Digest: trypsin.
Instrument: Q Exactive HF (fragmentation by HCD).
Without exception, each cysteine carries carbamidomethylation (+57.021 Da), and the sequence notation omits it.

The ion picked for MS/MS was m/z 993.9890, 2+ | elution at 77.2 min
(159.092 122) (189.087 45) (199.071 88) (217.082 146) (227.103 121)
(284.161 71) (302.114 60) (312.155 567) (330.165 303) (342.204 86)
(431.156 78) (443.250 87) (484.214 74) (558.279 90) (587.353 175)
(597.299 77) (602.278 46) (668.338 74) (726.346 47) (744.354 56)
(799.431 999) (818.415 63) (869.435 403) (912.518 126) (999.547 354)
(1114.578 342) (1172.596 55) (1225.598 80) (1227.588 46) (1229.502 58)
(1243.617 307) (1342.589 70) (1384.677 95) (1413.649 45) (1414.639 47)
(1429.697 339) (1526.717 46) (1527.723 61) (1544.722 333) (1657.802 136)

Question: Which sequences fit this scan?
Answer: DTILDWEDSLPDRDLAL, near certain

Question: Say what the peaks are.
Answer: 587.35 y5, 799.43 y7, 912.52 y8, 999.55 y9, 1114.58 y10, 1243.62 y11, 1429.70 y12, 1544.72 y13, 1657.80 y14, 217.08 b2, 330.17 b3, 443.25 b4, 558.28 b5, 744.35 b6, 1225.60 y11-H2O, 1526.72 y13-H2O, 199.07 b2-H2O, 312.16 b3-H2O, 726.35 b6-H2O, 189.09 a2, 302.11 internal DW, 342.20 internal ILD, 431.16 internal DWE, 484.21 internal PDRD, 597.30 internal PDRDL, 668.34 internal PDRDLA, 159.09 imm. W, 1527.72 y13-H2O iso1

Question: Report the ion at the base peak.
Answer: The ion y7 gives the peak at m/z 799.431; it corresponds to the last 7 residues (PDRDLAL), charge 1+.

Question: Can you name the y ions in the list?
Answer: y5, y7, y8, y9, y10, y11, y12, y13 and y14.

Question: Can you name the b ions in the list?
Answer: b2, b3, b4, b5 and b6.